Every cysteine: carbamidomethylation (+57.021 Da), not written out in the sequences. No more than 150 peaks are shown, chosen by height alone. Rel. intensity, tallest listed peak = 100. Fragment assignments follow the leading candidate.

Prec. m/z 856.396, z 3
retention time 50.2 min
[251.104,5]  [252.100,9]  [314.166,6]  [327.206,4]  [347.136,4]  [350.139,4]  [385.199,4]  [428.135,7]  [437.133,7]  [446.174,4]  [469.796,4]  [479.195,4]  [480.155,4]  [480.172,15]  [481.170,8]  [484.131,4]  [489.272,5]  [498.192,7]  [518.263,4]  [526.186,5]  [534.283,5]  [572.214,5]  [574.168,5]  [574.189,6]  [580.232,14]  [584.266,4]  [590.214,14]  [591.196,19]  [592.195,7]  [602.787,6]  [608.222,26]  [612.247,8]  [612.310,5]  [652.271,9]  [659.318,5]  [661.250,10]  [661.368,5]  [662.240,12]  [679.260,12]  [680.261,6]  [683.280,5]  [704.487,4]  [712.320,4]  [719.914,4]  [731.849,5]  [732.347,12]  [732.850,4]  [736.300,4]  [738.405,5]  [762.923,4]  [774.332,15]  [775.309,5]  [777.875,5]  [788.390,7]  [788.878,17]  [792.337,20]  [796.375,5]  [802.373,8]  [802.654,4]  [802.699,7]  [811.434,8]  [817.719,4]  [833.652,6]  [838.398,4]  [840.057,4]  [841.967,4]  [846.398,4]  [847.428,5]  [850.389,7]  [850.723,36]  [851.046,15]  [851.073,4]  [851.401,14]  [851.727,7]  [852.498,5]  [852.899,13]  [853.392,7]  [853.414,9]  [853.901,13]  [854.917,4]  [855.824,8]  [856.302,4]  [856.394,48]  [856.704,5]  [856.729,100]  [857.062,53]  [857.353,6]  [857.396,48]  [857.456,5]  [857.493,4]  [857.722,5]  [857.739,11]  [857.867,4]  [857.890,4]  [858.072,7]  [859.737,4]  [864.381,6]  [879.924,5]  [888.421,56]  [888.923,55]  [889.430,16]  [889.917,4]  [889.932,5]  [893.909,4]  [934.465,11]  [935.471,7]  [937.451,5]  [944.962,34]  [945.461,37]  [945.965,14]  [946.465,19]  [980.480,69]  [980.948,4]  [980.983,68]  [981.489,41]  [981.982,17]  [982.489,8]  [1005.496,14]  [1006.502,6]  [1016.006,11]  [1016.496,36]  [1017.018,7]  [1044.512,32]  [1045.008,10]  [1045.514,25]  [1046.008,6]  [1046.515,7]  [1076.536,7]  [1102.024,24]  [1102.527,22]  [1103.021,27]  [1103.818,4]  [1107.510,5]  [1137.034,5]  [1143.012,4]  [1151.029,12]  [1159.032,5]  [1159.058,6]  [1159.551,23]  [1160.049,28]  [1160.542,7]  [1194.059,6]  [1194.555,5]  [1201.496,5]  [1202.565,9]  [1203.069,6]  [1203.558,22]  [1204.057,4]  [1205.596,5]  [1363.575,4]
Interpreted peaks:
b2 251.10
int(LAE) 314.17
b3-H2O 347.14
b4 480.17
a6 580.23
b6-H2O 590.21
b6-NH3 591.20
b6-NH3 13C 592.20
b6 608.22
b7-H2O 661.25
y5 661.37
b7-NH3 662.24
b7 679.26
b7 13C 680.26
y13^2+ 731.85
b8-H2O 774.33
b8-NH3 775.31
y14^2+ 788.39
b8 792.34
y7 847.43
precursor-H2O^3+ 850.39
precursor-NH3^3+ 850.72
y15^2+ 852.90
precursor^3+ 856.39
precursor^3+ 13C 856.73
precursor^3+ 13C2 857.06
precursor^3+ 13C3 857.40
y16-NH3^2+ 879.92
y16^2+ 888.42
y16^2+ 13C 888.92
y16^2+ 13C2 889.43
y16^2+ 13C3 889.93
y8 934.47
y8 13C 935.47
y17^2+ 944.96
y17^2+ 13C 945.46
y17^2+ 13C2 945.97
y17^2+ 13C3 946.47
y18^2+ 980.48
y18^2+ 13C 980.98
y18^2+ 13C2 981.49
y9 1005.50
y9 13C 1006.50
y19^2+ 1016.01
y20^2+ 1044.51
y20^2+ 13C 1045.01
y10 1076.54
y21^2+ 1102.02
y21^2+ 13C 1102.53
y21^2+ 13C2 1103.02
y22^2+ 1159.06
y23-NH3^2+ 1194.06
y23-NH3^2+ 13C 1194.56
y23^2+ 1202.57
y23^2+ 13C 1203.07
b13 1363.58
Hits:
- YSNDGAALAELEEQAASADKPNFR, 99%
Modified residues: none | Molecular formula: C109H167N31O41 | Calculated monoisotopic mass: 2566.1936 Da | Backbone bonds with an ion: 17 of 23 | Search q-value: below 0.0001

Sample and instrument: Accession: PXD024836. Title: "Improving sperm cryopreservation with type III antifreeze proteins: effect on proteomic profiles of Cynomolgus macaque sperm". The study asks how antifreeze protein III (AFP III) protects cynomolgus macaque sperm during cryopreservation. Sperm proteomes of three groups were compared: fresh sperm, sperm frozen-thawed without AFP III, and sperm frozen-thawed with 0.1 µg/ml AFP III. Enzymatic digestion was performed using trypsin. Data acquired on timsTOF Pro.